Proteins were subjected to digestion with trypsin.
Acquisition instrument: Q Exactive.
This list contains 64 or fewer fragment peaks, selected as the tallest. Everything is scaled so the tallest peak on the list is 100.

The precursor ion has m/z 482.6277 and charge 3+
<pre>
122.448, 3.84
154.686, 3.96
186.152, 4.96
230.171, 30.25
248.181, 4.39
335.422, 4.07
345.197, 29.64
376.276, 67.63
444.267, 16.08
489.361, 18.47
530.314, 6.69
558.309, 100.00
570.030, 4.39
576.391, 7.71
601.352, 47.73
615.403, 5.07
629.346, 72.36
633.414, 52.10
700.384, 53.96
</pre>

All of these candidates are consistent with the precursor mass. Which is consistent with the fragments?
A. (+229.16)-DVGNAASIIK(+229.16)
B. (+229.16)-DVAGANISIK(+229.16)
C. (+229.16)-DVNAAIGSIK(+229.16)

The answer is C, (+229.16)-DVNAAIGSIK(+229.16). Count the b and y ions that match: 4 for A, 5 for B and 9 for C.

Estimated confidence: confident, 99%
Fragment assignments: 376.276 y1, 489.361 y2, 576.391 y3, 633.414 y4, 345.197 b1, 444.267 b2, 558.309 b3, 629.346 b4, 700.384 b5, 615.403 y4-H2O, 530.314 a3, 601.352 a4, 230.171 intact tag